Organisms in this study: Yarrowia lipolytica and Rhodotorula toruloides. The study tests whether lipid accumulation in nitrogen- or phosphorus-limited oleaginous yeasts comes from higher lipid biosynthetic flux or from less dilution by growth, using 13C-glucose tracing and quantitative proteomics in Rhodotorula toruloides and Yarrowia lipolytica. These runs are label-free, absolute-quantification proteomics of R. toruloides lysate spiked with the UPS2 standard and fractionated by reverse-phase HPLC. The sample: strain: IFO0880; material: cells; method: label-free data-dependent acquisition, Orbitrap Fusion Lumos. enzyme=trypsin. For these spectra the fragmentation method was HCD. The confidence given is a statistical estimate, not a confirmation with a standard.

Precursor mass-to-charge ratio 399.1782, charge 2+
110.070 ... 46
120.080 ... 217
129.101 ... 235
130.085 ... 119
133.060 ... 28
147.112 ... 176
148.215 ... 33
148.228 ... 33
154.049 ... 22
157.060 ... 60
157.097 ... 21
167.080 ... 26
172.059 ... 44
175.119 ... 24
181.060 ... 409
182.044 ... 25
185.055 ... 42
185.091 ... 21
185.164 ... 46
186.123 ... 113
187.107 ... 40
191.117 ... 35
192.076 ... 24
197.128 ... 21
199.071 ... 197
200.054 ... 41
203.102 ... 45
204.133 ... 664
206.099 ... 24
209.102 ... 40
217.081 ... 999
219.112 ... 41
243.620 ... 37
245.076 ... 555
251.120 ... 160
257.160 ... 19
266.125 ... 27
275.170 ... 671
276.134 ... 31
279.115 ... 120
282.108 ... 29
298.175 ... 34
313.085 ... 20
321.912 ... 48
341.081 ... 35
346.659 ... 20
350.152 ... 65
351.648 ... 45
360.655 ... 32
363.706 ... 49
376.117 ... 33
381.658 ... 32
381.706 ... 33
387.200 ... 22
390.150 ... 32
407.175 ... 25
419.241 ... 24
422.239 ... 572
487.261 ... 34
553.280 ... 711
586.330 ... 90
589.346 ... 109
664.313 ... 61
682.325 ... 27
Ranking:
  DEMFAGK 99%
Modifications: none
Formula: C34H52N8O12S
Calculated monoisotopic mass: 796.3425 Da
Error: -0.9 ppm
Explained intensity: 74%
Cleavages seen: 6 of 6
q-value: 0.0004
Residues the ladder does not order: none
Peak identities: imm F (120.080), y1-H2O (129.101), y1-NH3 (130.085), y1 (147.112), y2-H2O (186.123), y2-NH3 (187.107), internal-FA-CO (191.117), y2 (204.133), a2 (217.081), internal-FA (219.112), b2 (245.076), internal-MF-CO (251.120), y3-H2O (257.160), y3 (275.170), internal-FAG (276.134), internal-MF (279.115), internal-MFA (350.152), b3 (376.117), internal-MFAG (407.175), y4 (422.239), y5 (553.280), y6-H2O (664.313), y6 (682.325)